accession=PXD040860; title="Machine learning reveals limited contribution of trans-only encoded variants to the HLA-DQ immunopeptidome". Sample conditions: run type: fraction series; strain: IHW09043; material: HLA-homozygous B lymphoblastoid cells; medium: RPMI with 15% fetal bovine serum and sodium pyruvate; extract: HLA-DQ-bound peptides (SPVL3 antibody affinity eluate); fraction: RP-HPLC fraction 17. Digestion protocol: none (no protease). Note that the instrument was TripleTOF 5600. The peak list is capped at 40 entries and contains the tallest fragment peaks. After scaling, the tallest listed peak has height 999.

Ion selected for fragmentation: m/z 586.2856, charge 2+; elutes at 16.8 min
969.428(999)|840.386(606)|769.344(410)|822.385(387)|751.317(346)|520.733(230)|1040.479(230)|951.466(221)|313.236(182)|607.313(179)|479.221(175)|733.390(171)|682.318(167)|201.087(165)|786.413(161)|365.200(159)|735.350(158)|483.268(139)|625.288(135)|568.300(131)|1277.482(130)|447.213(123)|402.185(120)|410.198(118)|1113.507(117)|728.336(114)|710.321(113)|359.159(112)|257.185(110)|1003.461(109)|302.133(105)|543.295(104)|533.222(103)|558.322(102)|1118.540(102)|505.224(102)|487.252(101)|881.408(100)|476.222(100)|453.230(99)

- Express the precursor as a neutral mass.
  (m/z − 1.00728) × 2 = 1170.557 Da.

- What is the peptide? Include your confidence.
  SPGPASAGGSAEAL, probability 0.99

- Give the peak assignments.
  201.09 -> int. AE, 359.16 -> int. SAEA, 410.20 -> b5, 479.22 -> b6-18, 625.29 -> b8, 682.32 -> b9, 751.32 -> b10-18, 769.34 -> b10, 822.39 -> b11-18, 840.39 -> b11, 969.43 -> b12, 1040.48 -> b13

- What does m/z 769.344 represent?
  The signal at m/z 769.344 corresponds to b10, namely the first 10 residues (SPGPASAGGS), charge 1+.

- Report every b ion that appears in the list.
  b5, b8, b9, b10, b11, b12 and b13.

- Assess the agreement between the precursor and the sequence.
  Taking 586.2831 as the calculated m/z, the error equals +4.2 ppm.

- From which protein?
  Protein tyrosine phosphatase receptor type C-associated protein (PTPRCAP, Q14761), residues 163 to 176.